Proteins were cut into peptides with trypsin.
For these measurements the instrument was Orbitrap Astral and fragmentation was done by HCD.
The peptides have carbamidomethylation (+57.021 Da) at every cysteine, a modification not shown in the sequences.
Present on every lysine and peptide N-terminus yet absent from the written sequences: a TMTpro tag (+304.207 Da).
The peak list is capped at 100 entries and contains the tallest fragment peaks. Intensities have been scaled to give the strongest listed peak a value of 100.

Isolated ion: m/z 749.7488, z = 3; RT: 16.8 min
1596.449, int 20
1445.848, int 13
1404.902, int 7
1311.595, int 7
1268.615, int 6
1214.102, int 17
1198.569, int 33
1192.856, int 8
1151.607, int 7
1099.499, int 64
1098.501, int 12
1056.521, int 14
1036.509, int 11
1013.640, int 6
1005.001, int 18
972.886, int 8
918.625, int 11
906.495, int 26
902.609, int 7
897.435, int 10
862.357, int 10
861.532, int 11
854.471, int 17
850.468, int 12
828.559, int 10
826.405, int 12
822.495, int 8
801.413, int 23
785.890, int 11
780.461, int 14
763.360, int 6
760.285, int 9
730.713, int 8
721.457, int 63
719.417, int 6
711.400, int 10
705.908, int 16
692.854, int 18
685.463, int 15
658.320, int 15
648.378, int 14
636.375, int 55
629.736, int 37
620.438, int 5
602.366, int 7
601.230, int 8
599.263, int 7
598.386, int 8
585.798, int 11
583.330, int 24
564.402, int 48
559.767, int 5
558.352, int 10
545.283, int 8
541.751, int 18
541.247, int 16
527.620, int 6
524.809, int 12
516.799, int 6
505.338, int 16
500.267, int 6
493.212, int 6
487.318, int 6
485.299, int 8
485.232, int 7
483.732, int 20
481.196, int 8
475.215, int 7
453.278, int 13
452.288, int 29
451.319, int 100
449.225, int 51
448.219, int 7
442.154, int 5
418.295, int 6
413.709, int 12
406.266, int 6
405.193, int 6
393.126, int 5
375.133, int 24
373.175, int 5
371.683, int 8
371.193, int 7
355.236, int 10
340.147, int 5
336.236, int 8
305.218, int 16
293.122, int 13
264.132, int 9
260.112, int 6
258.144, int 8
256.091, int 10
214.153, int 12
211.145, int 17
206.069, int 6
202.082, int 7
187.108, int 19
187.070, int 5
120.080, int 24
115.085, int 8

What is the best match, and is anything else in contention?
FMQDASDVMQLLLK
Conf.: near certain, 99%
Other contenders: -

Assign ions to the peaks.
immonium F	120.080
int QLL	355.236
int MQD	375.133
y(1)	451.319
b(1)	452.288
y(2)	564.402
b(2)	583.330
b(4)	826.405
b(5)	897.435
y(5)	918.625
b(7)	1099.499
b(8)	1198.569
b(9)-H2O	1311.595

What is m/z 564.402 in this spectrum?
The signal at m/z 564.402 is annotated y(2): the last 2 residues (LK), charge 1+.

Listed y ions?
y1, y2 and y5.

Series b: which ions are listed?
b1, b2, b4, b5, b7 and b8.

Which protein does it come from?
Importin-5 (IPO5, O00410), residues 573 to 586.